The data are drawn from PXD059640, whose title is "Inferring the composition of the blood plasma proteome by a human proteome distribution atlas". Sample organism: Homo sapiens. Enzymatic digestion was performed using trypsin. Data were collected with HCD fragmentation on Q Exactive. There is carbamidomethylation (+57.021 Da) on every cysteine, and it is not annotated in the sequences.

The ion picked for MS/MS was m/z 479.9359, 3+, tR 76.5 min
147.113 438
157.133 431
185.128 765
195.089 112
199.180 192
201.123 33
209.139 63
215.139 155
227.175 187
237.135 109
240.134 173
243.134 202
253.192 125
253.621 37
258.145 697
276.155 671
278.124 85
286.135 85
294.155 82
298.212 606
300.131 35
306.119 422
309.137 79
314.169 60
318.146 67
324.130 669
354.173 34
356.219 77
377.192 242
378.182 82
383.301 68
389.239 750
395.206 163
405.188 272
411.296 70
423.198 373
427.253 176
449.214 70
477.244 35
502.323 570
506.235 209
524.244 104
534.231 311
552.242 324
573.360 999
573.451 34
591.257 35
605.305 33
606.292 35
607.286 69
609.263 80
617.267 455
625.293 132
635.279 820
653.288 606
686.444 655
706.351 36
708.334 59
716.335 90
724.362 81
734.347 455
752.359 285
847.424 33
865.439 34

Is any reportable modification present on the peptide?
No reportable modification.

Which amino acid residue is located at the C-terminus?
Lysine, written K.

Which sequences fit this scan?
EGHVETVLALLEK
Estimated confidence: confident

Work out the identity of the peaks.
[(147.113, "y1"), (157.133, "LA-CO internal"), (185.128, "LA internal"), (195.089, "GH internal"), (199.180, "LL-CO internal"), (201.123, "TV internal"), (209.139, "HV-CO internal"), (215.139, "LE-CO internal"), (227.175, "LL internal"), (237.135, "HV internal"), (243.134, "LE internal"), (258.145, "y2-H2O"), (276.155, "y2"), (294.155, "GHV internal"), (298.212, "LAL internal"), (306.119, "b3-H2O"), (318.146, "b6-H2O²⁺"), (324.130, "b3"), (356.219, "LLE internal"), (389.239, "y3"), (395.206, "a4"), (405.188, "b4-H2O"), (411.296, "LALL internal"), (423.198, "b4"), (427.253, "ALLE internal"), (502.323, "y4"), (524.244, "a5"), (534.231, "b5-H2O"), (552.242, "b5"), (573.360, "y5"), (625.293, "a6"), (635.279, "b6-H2O"), (653.288, "b6"), (686.444, "y6"), (724.362, "a7"), (734.347, "b7-H2O"), (752.359, "b7"), (847.424, "b8-H2O"), (865.439, "b8")]

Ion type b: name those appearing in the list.
b3, b4, b5, b6, b7 and b8.

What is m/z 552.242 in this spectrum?
The peak at m/z 552.242 belongs to b5, i.e. the first 5 residues (EGHVE), charge 1+.

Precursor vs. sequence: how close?
That is an error of -1.1 ppm, since the calculated m/z is 479.9364.

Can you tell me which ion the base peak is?
m/z 573.360: y5, the last 5 residues (ALLEK), charge 1+.